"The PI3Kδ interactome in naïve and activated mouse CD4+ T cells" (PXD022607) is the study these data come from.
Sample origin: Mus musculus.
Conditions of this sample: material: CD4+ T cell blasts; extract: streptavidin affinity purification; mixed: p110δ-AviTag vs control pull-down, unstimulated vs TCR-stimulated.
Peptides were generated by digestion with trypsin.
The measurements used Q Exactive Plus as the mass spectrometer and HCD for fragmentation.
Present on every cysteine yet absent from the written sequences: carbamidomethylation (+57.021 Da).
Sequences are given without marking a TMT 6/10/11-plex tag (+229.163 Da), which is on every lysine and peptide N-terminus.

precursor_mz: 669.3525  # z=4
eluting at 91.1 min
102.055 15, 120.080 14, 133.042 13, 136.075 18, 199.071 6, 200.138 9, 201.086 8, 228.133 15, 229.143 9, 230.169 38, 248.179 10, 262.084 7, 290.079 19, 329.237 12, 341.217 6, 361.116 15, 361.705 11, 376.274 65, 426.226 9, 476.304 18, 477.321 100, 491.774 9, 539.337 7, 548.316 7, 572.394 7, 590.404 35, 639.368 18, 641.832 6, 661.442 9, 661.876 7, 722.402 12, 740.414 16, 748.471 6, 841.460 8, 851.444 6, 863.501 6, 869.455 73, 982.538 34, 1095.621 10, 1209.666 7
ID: VFYTELLNLCEAEDSALTK
Confidence: high, 99%
Matched intensity: 89%
Bonds covered: 14 of 18
Organism: Mus musculus
Peak labels: 376.274: y1; 477.321: y2; 590.404: y3; 661.442: y4; 748.471: y5; 863.501: y6; 329.237: b1; 476.304: b2; 639.368: b3; 740.414: b4; 869.455: b5; 982.538: b6; 1095.621: b7; 1209.666: b8; 572.394: y3-H2O; 722.402: b4-H2O; 851.444: b5-H2O; 841.460: a5; 200.138: int. LN-CO; 201.086: int. EA; 228.133: int. LN; 262.084: int. CE-CO; 290.079: int. CE; 341.217: int. LLN; 361.116: int. CEA; 102.055: imm. E; 120.080: imm. F; 133.042: imm. C(cam); 136.075: imm. Y; 230.169: cleaved tag